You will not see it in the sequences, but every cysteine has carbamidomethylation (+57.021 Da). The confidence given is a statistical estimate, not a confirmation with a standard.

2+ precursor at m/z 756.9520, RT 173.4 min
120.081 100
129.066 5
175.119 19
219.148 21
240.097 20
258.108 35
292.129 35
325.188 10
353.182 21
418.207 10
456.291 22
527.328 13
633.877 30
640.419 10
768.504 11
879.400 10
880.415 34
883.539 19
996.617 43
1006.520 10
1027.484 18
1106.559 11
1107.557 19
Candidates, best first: {"FVNGVLDKLAPALR": 0.90}
Mods: none
Elemental formula: C70H117N19O18
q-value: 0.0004
Organism: Pseudomonas putida
Observed mass: 1511.889 Da
Stretches of unproven order: F1-V2, N3-G4, P11-L13
Identified fragments: {"120.081": "immonium F", "175.119": "y1", "219.148": "a2", "418.207": "b4", "456.291": "y4", "527.328": "y5", "633.877": "y12²⁺", "640.419": "y6", "768.504": "y7", "883.539": "y8", "996.617": "y9"}

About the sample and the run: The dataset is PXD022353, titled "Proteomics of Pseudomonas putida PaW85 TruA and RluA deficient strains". The sample comes from Pseudomonas putida KT2440. Conditions of this sample: strain: PaW85 (KT2440 isogenic); material: whole cells; genotype: wild type; medium: M9 glucose + casamino acids; time: mid-log phase. Peptides were generated by digestion with trypsin. The experiment used LTQ Orbitrap XL as its mass spectrometer.